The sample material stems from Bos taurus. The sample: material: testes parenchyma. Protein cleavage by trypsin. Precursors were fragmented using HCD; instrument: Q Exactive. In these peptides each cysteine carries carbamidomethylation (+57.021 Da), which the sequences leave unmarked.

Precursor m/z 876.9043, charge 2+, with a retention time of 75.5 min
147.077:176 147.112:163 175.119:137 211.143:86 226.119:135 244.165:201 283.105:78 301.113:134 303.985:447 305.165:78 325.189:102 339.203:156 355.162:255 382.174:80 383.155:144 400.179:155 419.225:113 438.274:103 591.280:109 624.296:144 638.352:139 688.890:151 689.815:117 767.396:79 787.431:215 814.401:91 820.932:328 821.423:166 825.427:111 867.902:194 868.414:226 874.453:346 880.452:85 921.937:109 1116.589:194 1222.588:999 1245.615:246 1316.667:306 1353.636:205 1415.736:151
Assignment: QGDVMPNADSTWYLR [90%]
Formula: C76H113N21O25S | Theoretical neutral mass: 1751.7937 Da | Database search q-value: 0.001 | Precursor neutral mass: 1751.794 Da | Residues the ladder does not order: Q1-D3, P6-D9, S10-L14
Fragment assignments: 175.119: y1, 825.427: y6, 1222.588: y10, 1353.636: y11, 301.113: b3, 400.179: b4, 283.105: b3-H2O, 382.174: b4-H2O, 383.155: b4-NH3, 867.902: p-H2O++
Likely also present: LPQVAEEISGPLTSANK (2+, m/z 877.47): 147.112: y1, 211.143: b2, 339.203: b3, 419.225: y4, 438.274: b4, 638.352: b6, 767.396: b7, 787.431: y8, 1116.589: y11, 1316.667: y13, 1415.736: y14